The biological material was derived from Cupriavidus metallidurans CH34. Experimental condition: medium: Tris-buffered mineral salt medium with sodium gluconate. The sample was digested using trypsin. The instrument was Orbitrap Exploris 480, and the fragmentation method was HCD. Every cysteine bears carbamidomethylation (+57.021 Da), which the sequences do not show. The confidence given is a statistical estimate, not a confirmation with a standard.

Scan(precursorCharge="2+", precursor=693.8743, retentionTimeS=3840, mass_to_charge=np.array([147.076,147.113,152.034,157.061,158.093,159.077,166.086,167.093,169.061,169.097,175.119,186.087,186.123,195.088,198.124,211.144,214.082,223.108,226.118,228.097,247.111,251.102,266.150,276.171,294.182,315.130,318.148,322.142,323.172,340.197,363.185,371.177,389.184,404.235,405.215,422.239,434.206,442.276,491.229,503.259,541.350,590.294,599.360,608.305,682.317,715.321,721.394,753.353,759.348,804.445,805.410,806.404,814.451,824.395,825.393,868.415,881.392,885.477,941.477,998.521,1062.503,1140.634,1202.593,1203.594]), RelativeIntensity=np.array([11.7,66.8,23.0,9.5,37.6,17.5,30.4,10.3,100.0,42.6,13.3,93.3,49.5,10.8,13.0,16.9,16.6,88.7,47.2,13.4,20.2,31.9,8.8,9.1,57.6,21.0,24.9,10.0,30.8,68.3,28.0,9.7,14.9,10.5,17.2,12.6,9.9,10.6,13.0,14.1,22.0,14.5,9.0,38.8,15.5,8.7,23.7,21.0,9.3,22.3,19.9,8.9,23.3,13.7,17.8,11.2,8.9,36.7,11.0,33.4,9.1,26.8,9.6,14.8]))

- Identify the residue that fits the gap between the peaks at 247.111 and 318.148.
  Observed difference: 71.037. Matching residue: alanine (A). Residue mass: 71.037.

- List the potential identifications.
  VM[Oxidation]AALAGTDVPVAR, confident

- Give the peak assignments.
  * 175.12 = y1
* 442.28 = y4
* 541.35 = y5
* 885.48 = y9
* 1140.63 = y12
* 247.11 = b2
* 318.15 = b3
* 389.18 = b4
* 158.09 = y1-NH3
* 371.18 = b4-H2O